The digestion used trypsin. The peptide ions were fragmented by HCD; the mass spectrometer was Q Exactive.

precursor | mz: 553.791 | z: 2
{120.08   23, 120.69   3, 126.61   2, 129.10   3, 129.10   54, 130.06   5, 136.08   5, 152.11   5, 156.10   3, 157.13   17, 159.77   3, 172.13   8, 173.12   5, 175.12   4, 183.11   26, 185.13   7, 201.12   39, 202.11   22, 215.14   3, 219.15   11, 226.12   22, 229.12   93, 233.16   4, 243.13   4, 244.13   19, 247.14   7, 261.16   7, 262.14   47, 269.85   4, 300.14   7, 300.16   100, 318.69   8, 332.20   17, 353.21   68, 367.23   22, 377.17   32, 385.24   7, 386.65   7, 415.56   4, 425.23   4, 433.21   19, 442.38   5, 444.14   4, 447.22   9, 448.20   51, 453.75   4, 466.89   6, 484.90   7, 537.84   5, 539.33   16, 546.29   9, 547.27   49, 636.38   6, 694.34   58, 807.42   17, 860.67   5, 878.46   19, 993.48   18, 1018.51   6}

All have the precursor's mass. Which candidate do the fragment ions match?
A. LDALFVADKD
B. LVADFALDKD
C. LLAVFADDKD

The answer is A, LDALFVADKD. The number of matched b and y ions is 10 for A, 4 for B and 3 for C.

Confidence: firm
Peak assignments: 262.14 [y2], 377.17 [y3], 448.20 [y4], 547.27 [y5], 694.34 [y6], 807.42 [y7], 878.46 [y8], 993.48 [y9], 229.12 [b2], 300.16 [b3], 244.13 [y2-H2O], 201.12 [a2], 157.13 [internal AL-CO], 185.13 [internal AL], 219.15 [internal FV-CO], 233.16 [internal LF-CO], 247.14 [internal FV], 261.16 [internal LF], 332.20 [internal ALF], 433.21 [internal FVAD], 447.22 [internal DALF], 120.08 [immonium F]